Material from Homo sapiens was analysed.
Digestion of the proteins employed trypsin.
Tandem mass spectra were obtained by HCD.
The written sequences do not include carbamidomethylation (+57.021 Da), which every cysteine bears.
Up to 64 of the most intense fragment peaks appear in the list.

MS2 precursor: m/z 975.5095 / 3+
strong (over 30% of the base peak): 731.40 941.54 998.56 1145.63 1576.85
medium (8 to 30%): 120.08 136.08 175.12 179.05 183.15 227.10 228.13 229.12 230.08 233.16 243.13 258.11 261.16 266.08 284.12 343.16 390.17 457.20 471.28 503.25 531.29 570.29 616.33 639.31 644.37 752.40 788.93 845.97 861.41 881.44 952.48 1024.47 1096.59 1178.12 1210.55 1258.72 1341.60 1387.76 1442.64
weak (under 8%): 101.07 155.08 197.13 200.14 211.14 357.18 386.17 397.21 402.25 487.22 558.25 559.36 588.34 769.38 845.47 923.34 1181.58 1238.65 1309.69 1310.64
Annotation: 998.56 = y9, 941.54 = y8, 1145.63 = y10, 731.40 = y6, 120.08 = immonium F, 261.16 = b2, 175.12 = y1, 471.28 = y8++, 228.13 = QV internal, 881.44 = b7, 1387.76 = y12, 1258.72 = y11, 752.40 = b6, 639.31 = b5, 233.16 = a2, 136.08 = immonium Y, 183.15 = PI-CO internal, 644.37 = y5, 258.11 = QE internal, 229.12 = VE internal, 243.13 = LE internal, 531.29 = y4, 952.48 = b8, 200.14 = QV-CO internal, 402.25 = y3, 155.08 = GP internal, 487.22 = TQEQ internal, 211.14 = PI internal, 101.07 = immonium Q, 1181.58 = b10, 357.18 = EQV internal, 386.17 = QEQ internal
Suggested sequence: LFYSQLEATQEQVELFGPISLEQVR
Match probability: 99%
Explained intensity: 56% | Source protein: Interferon regulatory factor 5 (IRF5, Q13568) | Order not shown by the fragments: L1-F2, Y3-Q5, T9-Q10, E11-V13, P18-I19, Q23-V24